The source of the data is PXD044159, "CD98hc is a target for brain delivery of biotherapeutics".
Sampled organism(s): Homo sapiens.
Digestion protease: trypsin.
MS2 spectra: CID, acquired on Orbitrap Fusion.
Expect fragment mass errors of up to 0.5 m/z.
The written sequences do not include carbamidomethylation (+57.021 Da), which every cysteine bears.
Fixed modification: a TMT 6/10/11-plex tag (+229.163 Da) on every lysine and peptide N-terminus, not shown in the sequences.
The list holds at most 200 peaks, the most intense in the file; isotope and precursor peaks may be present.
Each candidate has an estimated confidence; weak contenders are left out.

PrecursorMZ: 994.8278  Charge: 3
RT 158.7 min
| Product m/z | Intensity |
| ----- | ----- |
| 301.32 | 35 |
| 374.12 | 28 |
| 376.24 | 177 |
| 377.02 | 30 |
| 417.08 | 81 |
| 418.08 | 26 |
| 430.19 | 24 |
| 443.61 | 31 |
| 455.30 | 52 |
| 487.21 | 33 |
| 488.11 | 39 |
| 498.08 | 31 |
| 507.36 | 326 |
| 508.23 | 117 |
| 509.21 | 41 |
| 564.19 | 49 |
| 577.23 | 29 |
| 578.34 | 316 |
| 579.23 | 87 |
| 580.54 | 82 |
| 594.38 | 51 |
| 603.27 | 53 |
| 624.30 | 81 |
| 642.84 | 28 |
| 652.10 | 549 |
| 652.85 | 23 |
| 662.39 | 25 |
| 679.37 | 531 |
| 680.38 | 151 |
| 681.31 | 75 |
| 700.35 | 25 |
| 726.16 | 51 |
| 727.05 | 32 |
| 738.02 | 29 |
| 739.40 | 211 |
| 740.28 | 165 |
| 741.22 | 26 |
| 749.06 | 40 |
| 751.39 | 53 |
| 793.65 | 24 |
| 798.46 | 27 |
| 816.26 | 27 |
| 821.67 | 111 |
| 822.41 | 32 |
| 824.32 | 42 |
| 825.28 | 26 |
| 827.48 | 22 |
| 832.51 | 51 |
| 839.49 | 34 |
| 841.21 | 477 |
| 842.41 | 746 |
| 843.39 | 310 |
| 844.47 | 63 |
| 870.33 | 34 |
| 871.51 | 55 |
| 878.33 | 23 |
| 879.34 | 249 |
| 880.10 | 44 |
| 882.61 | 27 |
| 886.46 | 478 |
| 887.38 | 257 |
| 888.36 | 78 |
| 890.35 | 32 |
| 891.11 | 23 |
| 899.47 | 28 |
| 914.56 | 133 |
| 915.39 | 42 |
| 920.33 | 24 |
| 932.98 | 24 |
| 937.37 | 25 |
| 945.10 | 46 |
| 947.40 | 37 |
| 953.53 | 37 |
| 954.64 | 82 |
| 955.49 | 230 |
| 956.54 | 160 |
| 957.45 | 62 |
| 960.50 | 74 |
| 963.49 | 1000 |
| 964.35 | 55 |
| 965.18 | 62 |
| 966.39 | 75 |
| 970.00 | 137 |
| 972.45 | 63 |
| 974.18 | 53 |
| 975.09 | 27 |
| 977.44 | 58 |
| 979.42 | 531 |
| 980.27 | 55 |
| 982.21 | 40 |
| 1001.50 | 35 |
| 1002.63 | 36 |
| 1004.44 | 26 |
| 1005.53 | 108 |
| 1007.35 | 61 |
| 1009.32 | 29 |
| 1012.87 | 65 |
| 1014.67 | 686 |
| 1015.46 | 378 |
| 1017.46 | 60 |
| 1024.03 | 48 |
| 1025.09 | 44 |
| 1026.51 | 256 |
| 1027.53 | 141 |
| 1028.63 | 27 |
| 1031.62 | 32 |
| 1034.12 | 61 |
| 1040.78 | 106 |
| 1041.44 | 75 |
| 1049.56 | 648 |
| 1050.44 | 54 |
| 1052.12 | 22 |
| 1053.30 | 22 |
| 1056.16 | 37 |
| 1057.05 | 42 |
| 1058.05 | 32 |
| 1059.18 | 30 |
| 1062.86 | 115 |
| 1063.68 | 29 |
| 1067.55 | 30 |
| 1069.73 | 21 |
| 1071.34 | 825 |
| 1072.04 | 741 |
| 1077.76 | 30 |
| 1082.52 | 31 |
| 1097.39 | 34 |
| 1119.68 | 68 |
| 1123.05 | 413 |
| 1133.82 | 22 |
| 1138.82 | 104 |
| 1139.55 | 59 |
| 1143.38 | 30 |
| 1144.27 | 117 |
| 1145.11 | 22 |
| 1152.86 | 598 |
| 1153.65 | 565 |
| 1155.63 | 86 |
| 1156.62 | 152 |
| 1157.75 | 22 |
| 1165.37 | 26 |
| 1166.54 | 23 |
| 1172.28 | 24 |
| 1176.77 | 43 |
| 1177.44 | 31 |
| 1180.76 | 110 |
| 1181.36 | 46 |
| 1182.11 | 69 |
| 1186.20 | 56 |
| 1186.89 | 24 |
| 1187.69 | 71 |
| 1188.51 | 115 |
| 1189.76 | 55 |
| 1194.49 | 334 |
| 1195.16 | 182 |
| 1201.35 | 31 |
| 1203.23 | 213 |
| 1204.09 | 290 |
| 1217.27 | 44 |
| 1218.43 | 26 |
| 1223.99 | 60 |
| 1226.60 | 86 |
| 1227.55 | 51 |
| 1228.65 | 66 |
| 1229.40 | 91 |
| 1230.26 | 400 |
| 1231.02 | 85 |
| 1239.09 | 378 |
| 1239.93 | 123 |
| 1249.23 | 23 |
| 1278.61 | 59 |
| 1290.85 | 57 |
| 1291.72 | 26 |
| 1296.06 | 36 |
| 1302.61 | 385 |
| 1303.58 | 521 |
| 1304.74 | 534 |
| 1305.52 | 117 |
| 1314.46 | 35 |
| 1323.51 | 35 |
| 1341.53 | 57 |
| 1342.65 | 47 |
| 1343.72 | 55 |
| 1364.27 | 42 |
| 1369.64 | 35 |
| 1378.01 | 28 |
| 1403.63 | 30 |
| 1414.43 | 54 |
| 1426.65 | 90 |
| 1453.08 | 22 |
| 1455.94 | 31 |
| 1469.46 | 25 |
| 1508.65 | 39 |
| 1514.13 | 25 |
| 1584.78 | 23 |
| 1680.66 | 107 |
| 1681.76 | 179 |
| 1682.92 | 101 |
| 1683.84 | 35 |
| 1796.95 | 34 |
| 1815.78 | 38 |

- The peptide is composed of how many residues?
  Its length is 23 residues.

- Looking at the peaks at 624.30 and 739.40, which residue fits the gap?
  That is a gap of 115.10, so it matches aspartate (D) (residue mass 115.03).

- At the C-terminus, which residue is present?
  Lysine, i.e. K.

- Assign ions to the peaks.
  376.24: y1 +K; 507.36: y2 +M; 578.34: y3 +A; 679.37: y4 +T; 842.41: y5 +Y; 955.49: y6 +L; 1026.51: y7 +A; 1155.63: y8 +E; 1226.60: y9 +A; 841.21: y13++; 374.12: b2 +GS; 487.21: b3 +I; 624.30: b4 +H; 739.40: b5 +D; 886.46: b6 +F; 1302.61: b10; 652.10: b10++; 821.67: b13++ +PNQ; 879.34: b14++ +D; 914.56: b15++ +A; 979.42: b16++ +E; 1014.67: b17++ +A; 1071.34: b18++ +L; 1152.86: b19++ +Y; 1203.23: b20++ +T; 970.00: b16-H2O++; 1005.53: b17-H2O++; 508.23: y2 isotope; 579.23: y3 isotope; 680.38: y4 isotope; 843.39: y5 isotope; 887.38: b6 isotope; 956.54: y6 isotope; 1027.53: y7 isotope; 1227.55: y9 isotope

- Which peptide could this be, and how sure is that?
  * GSIHDFPGFDPNQDAEALYTAMK: high

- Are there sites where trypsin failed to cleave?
  It has none.

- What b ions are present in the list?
  b2, b3, b4, b5, b6, b10, b13, b14, b15, b16, b17, b18, b19 and b20.

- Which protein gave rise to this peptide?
  Annexin A6 (ANXA6, P08133), residues 12 to 34.

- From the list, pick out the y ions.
  y1, y2, y3, y4, y5, y6, y7, y8, y9 and y13.